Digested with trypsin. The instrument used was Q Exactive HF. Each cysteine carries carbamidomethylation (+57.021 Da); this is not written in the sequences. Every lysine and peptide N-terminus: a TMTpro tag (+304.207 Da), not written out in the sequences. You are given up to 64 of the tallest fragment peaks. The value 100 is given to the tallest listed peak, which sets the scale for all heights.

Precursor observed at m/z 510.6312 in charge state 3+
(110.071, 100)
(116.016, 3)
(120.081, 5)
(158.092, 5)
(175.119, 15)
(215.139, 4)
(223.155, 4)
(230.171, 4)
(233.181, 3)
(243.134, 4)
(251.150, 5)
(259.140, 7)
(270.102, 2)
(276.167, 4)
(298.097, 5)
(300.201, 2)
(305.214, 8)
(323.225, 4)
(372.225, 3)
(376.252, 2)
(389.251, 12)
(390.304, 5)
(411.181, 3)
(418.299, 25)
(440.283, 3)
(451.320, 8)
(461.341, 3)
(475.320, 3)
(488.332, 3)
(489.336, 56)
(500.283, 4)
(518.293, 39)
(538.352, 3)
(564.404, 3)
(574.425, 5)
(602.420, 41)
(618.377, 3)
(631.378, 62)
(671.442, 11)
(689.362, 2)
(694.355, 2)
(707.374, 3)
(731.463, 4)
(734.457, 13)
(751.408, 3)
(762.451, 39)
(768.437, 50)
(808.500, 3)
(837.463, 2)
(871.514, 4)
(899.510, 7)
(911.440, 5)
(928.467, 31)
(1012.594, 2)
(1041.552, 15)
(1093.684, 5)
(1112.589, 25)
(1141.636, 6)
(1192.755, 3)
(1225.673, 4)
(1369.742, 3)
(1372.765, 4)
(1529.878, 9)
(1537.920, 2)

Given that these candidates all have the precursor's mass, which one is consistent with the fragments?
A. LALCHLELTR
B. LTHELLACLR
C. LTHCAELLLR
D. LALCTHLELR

Which one? A, LALCHLELTR. Ion types: b and y; matched: 16 for A, 3 for B, 3 for C and 9 for D.

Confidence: high
Assignments: 175.119: y1, 276.167: y2, 389.251: y3, 518.293: y4, 631.378: y5, 768.437: y6, 928.467: y7, 1041.552: y8, 1112.589: y9, 418.299: b1, 489.336: b2, 602.420: b3, 762.451: b4, 899.510: b5, 1012.594: b6, 1141.636: b7, 158.092: y1-NH3, 259.140: y2-NH3, 372.225: y3-NH3, 500.283: y4-H2O, 751.408: y6-NH3, 911.440: y7-NH3, 390.304: a1, 461.341: a2, 574.425: a3, 734.457: a4, 871.514: a5, 1529.878: parent, 215.139: int LT, 223.155: int HL-CO, 243.134: int LE, 251.150: int HL, 270.102: int CH-CO, 298.097: int CH, 411.181: int LCH, 110.071: Imm-H, 305.214: intact tag